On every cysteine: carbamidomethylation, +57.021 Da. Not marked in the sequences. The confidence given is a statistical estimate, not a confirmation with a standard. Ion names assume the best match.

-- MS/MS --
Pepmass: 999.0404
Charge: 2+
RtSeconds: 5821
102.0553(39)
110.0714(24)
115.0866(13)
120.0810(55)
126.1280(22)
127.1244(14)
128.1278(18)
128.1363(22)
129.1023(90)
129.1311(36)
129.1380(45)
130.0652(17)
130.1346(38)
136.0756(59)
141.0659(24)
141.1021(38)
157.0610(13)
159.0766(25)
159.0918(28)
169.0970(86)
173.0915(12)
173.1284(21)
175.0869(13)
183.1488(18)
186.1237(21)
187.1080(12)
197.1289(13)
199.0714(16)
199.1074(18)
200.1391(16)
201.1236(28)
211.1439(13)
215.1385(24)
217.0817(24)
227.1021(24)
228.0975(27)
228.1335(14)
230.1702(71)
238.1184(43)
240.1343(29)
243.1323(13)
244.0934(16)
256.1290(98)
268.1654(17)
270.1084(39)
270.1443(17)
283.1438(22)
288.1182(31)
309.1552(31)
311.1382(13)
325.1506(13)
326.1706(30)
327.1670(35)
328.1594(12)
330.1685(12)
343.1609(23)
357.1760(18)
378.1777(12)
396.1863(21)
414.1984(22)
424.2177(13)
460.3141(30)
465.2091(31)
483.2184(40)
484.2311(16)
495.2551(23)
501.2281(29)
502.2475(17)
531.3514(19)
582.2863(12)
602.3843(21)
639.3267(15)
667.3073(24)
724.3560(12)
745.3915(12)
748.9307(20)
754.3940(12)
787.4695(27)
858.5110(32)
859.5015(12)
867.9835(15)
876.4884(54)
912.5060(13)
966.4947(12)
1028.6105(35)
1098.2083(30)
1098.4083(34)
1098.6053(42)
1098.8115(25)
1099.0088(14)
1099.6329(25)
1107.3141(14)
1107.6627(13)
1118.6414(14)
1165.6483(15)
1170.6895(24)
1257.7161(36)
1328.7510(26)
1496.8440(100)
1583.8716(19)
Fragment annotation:
- y4, 460.3141
- y5, 531.3514
- y6, 602.3843
- y8, 787.4695
- y9, 858.5110
- y11, 1028.6105
- y12, 1099.6329
- y13, 1170.6895
- y14, 1257.7161
- y15, 1328.7510
- y17, 1496.8440
- y17++, 748.9307
- y18, 1583.8716
- y20++, 876.4884
- b4, 343.1609
- b5, 414.1984
- b6, 501.2281
- y20-NH3++, 867.9835
- b2-H2O, 157.0610
- b3-H2O, 228.0975
- b4-H2O, 325.1506
- b5-H2O, 396.1863
- b6-H2O, 483.2184
- int SAP-H2O, 238.1184
- int APA, 240.1343
- int SAP, 256.1290
- int SAPA, 327.1670
- int AGQA, 328.1594
- int PASPA, 424.2177
- int PASPAA, 495.2551
Putative peptide: SSAPASPAASAAGLAGQAAKSLL (near certain, 99%)
Mass error: +3.7 ppm
Explained intensity: 35%
Cleavages seen: 14 of 22
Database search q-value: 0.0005
Observed mass: 1996.066 Da
Cleavage: one end was not made by the enzyme

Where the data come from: Derived from Homo sapiens. Sample conditions: material: prefrontal cortex, sarkosyl-insoluble filament extract; clinical group: FTLD-TDP type C; extract: sarkosyl-insoluble, chymotrypsin digest; fraction: 1. Digestion: chymotrypsin. MS2 spectra: HCD, acquired on Q Exactive Plus.